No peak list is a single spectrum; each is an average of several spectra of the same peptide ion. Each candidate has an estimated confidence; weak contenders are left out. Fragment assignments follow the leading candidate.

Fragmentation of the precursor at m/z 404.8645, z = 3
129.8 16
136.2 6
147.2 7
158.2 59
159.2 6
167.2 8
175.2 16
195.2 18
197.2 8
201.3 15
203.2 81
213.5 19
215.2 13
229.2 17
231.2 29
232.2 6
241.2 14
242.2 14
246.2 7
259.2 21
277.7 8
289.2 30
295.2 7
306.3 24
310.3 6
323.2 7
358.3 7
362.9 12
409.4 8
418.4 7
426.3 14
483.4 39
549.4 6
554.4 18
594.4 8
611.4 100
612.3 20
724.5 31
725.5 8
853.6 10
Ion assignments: 158.2 y1-17, 175.2 y1, 203.2 a2, 215.2 y2-17, 231.2 b2, 242.2 y5^2+ or y8^3+, 277.7 y6^2+, 289.2 y3, 306.3 y7^2+, 362.9 y8^2+, 409.4 y4-17, 418.4 y9-18^2+, 426.3 y4, 483.4 y5, 554.4 y6, 594.4 y7-17, 611.4 y7, 612.3 y7 isotope, 724.5 y8, 725.5 y8 isotope, 853.6 y9
Best candidate: MVEEIGAGHGGR
P(correct): 0.99
Next best: none in contention
Molecular formula: C49H81N17O17S
Explained intensity: 73%
Backbone bonds with an ion: 9 of 11
Order taken from the database: M1-V2

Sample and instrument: Organism: Zea mays. Fragmentation type: HCD. Fragments were measured at unit resolution, so match them within 0.5 m/z.